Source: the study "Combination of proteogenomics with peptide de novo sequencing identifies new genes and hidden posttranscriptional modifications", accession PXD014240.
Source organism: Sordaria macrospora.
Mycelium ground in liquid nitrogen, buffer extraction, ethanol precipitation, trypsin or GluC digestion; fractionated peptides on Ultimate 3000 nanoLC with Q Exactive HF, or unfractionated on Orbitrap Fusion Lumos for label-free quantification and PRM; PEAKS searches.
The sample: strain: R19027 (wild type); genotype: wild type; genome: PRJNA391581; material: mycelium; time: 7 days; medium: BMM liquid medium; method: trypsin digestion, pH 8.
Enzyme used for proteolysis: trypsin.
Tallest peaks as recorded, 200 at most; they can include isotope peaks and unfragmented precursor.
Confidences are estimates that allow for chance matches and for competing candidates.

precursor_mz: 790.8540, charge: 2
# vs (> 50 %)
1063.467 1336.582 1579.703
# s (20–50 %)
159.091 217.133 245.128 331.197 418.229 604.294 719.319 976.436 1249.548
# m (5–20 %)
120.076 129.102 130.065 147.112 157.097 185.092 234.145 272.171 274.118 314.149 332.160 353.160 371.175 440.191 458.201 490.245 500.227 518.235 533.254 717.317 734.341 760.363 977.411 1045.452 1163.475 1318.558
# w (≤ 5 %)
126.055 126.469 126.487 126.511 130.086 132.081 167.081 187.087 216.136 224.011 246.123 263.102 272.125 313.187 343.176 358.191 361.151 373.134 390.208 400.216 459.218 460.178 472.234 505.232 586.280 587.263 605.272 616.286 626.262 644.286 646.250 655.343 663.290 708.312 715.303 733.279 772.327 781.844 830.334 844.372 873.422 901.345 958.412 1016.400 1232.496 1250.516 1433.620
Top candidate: FPSWSWADADSPSK (confidence 0.99)
Modifications: none | Molecular formula: C73H97N17O23 | Theoretical neutral mass: 1579.6943 Da | Mass error: -0.6 ppm | Intensity explained: 75% | Bonds covered: 12 of 13 | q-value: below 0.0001 | Source protein: Autophagy-related protein 3 (SMACR_05399, A0A8S8ZMV5) | Location: 46-59 | Protein's organism: Sordaria macrospora
Annotation:
- 129.102: y1-18
- 130.086: y1-17
- 147.112: y1
- 157.097: int. PS-28
- 159.091: imm W
- 167.081: int. PS-18
- 185.092: int. PS
- 216.136: y2-18
- 217.133: a2
- 234.145: y2
- 245.128: b2
- 246.123: int. SW-28
- 272.125: int. SPS
- 274.118: int. SW
- 313.187: y3-18
- 314.149: b3-18
- 331.197: y3
- 332.160: b3
- 361.151: int. SWS
- 373.134: int. ADAD
- 400.216: y4-18
- 418.229: y4
- 458.201: int. PSWS
- 490.245: a4
- 500.227: b4-18
- 518.235: b4
- 533.254: y5
- 586.280: y6-18
- 587.263: b5-18
- 604.294: y6
- 605.272: b5
- 708.312: y13-18^2
- 717.317: y13^2
- 719.319: y7
- 781.844: p-18^2
- 844.372: b7-18
- 958.412: y9-18
- 976.436: y9
- 977.411: b8
- 1045.452: y10-18
- 1063.467: y10
- 1163.475: b10
- 1232.496: b11-18
- 1249.548: y11
- 1250.516: b11
- 1318.558: y12-18
- 1336.582: y12
- 1433.620: y13